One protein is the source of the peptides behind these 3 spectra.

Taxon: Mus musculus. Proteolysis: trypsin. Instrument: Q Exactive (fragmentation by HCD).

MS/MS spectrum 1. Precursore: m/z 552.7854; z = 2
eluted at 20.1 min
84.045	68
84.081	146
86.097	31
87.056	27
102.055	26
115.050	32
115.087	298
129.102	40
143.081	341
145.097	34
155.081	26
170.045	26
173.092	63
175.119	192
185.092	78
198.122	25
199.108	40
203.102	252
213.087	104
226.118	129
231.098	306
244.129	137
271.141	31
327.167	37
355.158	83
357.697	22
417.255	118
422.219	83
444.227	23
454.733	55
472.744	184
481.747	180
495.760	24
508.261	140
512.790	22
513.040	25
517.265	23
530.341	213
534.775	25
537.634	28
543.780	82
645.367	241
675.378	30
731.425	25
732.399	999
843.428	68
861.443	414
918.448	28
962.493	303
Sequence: AATESDLK[GG]R (confidence 99%)
Annotated peaks: 175.119 (y1), 417.255 (y2), 530.341 (y3), 645.367 (y4), 732.399 (y5), 861.443 (y6), 962.493 (y7), 481.747 (y7^2+), 517.265 (y8^2+), 143.081 (b2), 244.129 (b3), 357.697 (y5-H2O^2+), 843.428 (y6-H2O), 422.219 (y6-H2O^2+), 472.744 (y7-H2O^2+), 508.261 (y8-H2O^2+), 226.118 (b3-H2O), 355.158 (b4-H2O), 115.087 (a2), 543.780 (precursor-H2O^2+), 145.097 (AT-CO internal), 155.081 (AT-H2O internal), 173.092 (AT internal), 203.102 (TE-CO internal), 213.087 (TE-H2O internal), 231.098 (TE internal), 84.045 (immonium E-H2O), 86.097 (immonium L/I), 102.055 (immonium E)

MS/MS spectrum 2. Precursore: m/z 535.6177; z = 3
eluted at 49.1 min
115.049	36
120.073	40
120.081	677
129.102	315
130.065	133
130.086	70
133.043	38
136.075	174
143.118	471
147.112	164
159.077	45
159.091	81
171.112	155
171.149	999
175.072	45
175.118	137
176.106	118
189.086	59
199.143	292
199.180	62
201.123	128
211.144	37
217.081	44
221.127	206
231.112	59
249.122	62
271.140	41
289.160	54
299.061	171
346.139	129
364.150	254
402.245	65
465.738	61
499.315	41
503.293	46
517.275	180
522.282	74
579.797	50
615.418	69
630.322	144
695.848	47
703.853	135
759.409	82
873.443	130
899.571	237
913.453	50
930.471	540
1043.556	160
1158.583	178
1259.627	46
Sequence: VVFTDLGNK[GG]DLNR (confidence 99%)
Annotated peaks: 175.118 (y1), 289.160 (y2), 402.245 (y3), 517.275 (y4), 759.409 (y5), 873.443 (y6), 930.471 (y7), 465.738 (y7^2+), 1043.556 (y8), 522.282 (y8^2+), 1158.583 (y9), 579.797 (y9^2+), 1259.627 (y10), 630.322 (y10^2+), 703.853 (y11^2+), 199.143 (b2), 913.453 (y7-NH3), 171.149 (a2), 143.118 (LG-CO internal), 171.112 (LG internal), 189.086 (TD-CO internal), 217.081 (TD internal), 221.127 (FT-CO internal), 231.112 (FT-H2O internal), 249.122 (FT internal), 346.139 (FTD-H2O internal), 364.150 (FTD internal), 120.081 (immonium F)

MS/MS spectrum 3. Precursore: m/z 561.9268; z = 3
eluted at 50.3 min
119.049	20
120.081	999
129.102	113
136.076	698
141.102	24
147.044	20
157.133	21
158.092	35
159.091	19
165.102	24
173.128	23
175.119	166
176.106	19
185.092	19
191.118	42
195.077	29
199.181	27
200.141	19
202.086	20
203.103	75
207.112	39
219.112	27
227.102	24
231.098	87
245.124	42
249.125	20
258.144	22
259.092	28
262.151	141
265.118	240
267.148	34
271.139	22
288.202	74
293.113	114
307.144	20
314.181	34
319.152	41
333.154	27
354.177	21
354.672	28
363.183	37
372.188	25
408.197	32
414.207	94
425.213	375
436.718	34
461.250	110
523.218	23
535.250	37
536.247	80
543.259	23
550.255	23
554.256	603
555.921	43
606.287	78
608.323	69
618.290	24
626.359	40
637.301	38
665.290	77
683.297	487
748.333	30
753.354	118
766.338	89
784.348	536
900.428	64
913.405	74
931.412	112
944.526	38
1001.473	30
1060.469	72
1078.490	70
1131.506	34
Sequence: YEK[GG]AFFTEEYSR (confidence 99%)
Annotated peaks: 175.119 (y1), 262.151 (y2), 425.213 (y3), 554.256 (y4), 683.297 (y5), 784.348 (y6), 931.412 (y7), 1078.490 (y8), 293.113 (b2), 535.250 (b3), 606.287 (b4), 753.354 (b5), 900.428 (b6), 1001.473 (b7), 158.092 (y1-NH3), 245.124 (y2-NH3), 536.247 (y4-H2O), 665.290 (y5-H2O), 766.338 (y6-H2O), 913.405 (y7-H2O), 1060.469 (y8-H2O), 1131.506 (y9-H2O), 265.118 (a2), 555.921 (precursor-H2O^3+), 191.118 (AF-CO internal), 203.103 (TE-CO internal), 219.112 (AF internal), 231.098 (TE internal), 249.125 (FT internal), 259.092 (EE internal), 314.181 (K[GG]A internal), 354.177 (EK[GG]-H2O internal), 372.188 (EK[GG] internal), 461.250 (K[GG]AF internal), 120.081 (immonium F), 136.076 (immonium Y)

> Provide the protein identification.
Dedicator of cytokinesis protein 2 (Dock2, Q8C3J5).